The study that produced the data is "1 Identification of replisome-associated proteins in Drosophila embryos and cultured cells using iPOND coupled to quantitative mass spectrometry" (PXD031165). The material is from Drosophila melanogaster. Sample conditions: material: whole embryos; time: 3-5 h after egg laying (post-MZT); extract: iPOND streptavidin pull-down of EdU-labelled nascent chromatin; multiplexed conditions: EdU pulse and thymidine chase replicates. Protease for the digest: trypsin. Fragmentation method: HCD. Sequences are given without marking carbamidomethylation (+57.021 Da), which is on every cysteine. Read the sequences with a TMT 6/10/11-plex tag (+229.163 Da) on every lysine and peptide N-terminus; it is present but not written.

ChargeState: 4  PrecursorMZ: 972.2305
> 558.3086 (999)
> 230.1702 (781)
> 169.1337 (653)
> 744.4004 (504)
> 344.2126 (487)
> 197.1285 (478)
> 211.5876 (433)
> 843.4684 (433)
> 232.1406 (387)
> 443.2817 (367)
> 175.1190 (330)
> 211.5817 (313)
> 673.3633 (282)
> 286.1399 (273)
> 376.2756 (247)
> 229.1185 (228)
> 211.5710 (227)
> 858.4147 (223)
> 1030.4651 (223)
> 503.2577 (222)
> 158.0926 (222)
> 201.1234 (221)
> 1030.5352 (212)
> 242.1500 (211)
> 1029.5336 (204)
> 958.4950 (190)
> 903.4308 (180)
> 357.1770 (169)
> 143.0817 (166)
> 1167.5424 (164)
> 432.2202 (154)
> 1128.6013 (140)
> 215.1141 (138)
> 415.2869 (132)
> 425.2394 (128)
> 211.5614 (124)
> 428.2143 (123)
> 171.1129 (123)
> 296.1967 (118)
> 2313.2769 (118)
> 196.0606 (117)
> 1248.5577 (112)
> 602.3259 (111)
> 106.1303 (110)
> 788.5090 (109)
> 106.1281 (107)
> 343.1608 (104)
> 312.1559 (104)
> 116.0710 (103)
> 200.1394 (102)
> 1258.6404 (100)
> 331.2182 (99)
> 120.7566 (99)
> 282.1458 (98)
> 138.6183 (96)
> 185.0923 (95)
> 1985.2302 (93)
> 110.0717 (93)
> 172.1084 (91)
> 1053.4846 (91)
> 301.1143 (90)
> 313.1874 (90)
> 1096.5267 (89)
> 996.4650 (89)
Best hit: NVN(+0.98)GQDGDKESSDGENIDPVVEVADVAAVAAEGR
Confidence: secure
Molecular formula: C155[13C]8H263N43[15N]2O64; Intensity explained: 76%; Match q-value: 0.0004; Observed mass: 3884.893 Da
Ion assignments:
mz,ion
558.3086,b3+
230.1702,whole tag
169.1337,int. PV-CO
744.4004,y8+
344.2126,b1+
197.1285,int. PV
843.4684,y9+
232.1406,y2+
443.2817,b2+
175.1190,y1+
673.3633,y7+
286.1399,int. VAD
229.1185,int. ID
858.4147,b6+
1030.4651,b8+
503.2577,y5+
158.0926,y1-NH3+
201.1234,int. ID-CO
1030.5352,y11+ 13C
242.1500,int. VAA
1029.5336,y11+
958.4950,y10+
903.4308,b13++
357.1770,int. ENI
143.0817,int. AA
1167.5424,b18++
432.2202,y4+
1128.6013,y12+
215.1141,y2-NH3+
415.2869,a2+
425.2394,int. IDPV
171.1129,int. VA
296.1967,int. PVV
602.3259,y6+
343.1608,int. NID
312.1559,int. DPV
1053.4846,b16++
301.1143,int. N(+0.98)GQ
313.1874,int. AAVA
996.4650,b15++